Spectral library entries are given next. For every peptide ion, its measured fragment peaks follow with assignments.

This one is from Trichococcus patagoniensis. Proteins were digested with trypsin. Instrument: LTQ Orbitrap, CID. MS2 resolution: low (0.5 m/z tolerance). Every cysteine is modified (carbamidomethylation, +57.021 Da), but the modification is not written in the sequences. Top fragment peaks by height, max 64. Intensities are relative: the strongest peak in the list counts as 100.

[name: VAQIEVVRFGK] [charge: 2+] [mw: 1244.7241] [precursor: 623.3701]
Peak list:
262.08 6; 298.96 17 (b3); 350.65 7; 351.34 7; 384.10 4 (a4);
412.14 9 (b4); 424.35 4; 438.94 5; 452.17 4; 453.11 5;
474.41 6; 489.10 4 (y4-H2O); 495.81 4; 506.82 6; 507.51 36;
511.87 4; 520.64 5; 523.80 4; 529.69 80; 531.01 5;
538.22 55 (y9++); 538.94 7; 539.68 4; 540.98 13; 552.05 7;
573.77 46 (y10++); 574.44 10; 577.41 5; 590.91 6; 595.01 6;
604.28 4; 605.00 27; 606.30 46 (y5); 613.41 75; 614.59 25;
640.29 15 (b6); 666.25 5; 667.33 8; 687.51 5; 705.36 40 (y6);
706.45 8 (y6 13C); 739.29 8 (b7); 779.29 5; 780.34 4; 816.86 8;
834.27 100 (y7); 835.45 12 (y7 13C); 895.43 41 (b8); 896.55 5 (b8 13C); 916.12 4;
917.16 4; 930.37 5 (y8-NH3); 947.52 62 (y8); 948.59 7 (y8 13C); 981.32 10;
982.32 33; 983.35 8; 1042.32 13; 1043.15 5; 1043.85 4;
1075.54 8 (y9); 1096.18 4; 1099.52 14 (b10); 1117.54 8
Certainty: almost certain

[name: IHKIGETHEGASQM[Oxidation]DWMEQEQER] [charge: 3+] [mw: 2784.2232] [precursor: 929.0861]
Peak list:
523.43 5 (b9++); 561.47 6; 587.14 5 (b11++); 678.31 6 (b6); 686.19 5;
689.35 10 (y5); 694.85 6 (b13++); 755.10 7; 769.38 7; 794.05 9;
817.96 14; 826.02 31 (b15++); 862.15 5; 870.77 8 (y14++); 886.03 6;
887.09 8; 891.72 28 (y22+++); 895.95 6; 901.99 20; 905.15 5;
907.95 88; 909.20 7; 910.25 7; 911.19 9; 911.88 5;
916.47 7 (b8); 917.21 12; 917.85 7; 918.99 10 (b16++); 949.39 12 (y7);
952.47 5; 984.24 8 (b17++); 985.23 9; 1004.09 8 (y16++); 1045.65 6;
1049.13 15 (b18++); 1054.53 18 (y17++); 1112.77 6; 1113.52 7; 1115.80 5;
1118.97 10 (y18++); 1135.41 24 (y8); 1136.40 8 (y8 13C); 1138.38 6 (y19-H2O++); 1147.56 44 (y19++);
1148.33 11; 1172.22 11; 1173.17 5; 1177.77 12 (b20++); 1195.02 9 (y20-H2O++);
1204.14 73 (y20++); 1204.99 12; 1236.26 23; 1250.47 12 (y9); 1259.04 11 (y21-H2O++);
1259.99 12; 1268.04 100 (y21++); 1268.92 52; 1306.06 6 (b22++); 1306.73 7;
1397.40 8 (y10); 1398.39 5 (y10 13C); 1612.65 5 (y12); 1740.63 6 (y14)
Certainty: almost certain

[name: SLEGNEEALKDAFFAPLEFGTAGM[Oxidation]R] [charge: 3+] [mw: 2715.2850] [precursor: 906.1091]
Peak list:
378.98 15 (y3); 501.45 7; 538.57 10; 539.27 8; 547.58 17 (y10++);
548.33 6; 550.90 7 (y5); 576.27 6; 607.92 12 (y6); 608.55 19;
609.35 6; 703.05 13 (b13++); 711.68 8; 738.29 9 (y7-NH3); 745.84 9;
746.51 12; 755.17 28 (y7); 756.06 13 (y7 13C); 767.08 19; 776.46 30 (b14++);
792.45 16; 793.22 16; 797.29 9; 802.99 42 (b15-H2O++); 803.97 9;
811.82 57 (b15++); 812.44 9; 824.81 9; 835.09 9; 839.46 11 (y23+++);
860.73 9 (b16++); 863.12 8; 884.38 20 (y8); 885.48 6 (y8 13C); 890.12 10;
925.08 10; 981.24 41 (b18++); 997.42 7 (y9); 1045.79 8 (b19-H2O++); 1054.93 37 (b19++);
1071.60 7 (b10); 1074.87 7; 1076.07 6; 1083.36 20 (b20++); 1094.20 100 (y10);
1095.12 44 (y10 13C); 1125.81 8; 1133.73 7 (b21++); 1135.27 7; 1165.60 18 (y21++ or y11);
1169.50 42 (b22++); 1188.80 6; 1223.32 6; 1240.40 13; 1271.37 10 (b24++);
1312.24 10 (y12); 1353.54 7; 1387.14 9; 1404.20 13; 1459.95 7;
1490.71 7; 1551.54 10 (b14); 1622.38 35 (b15); 1623.44 21 (b15 13C)
Certainty: almost certain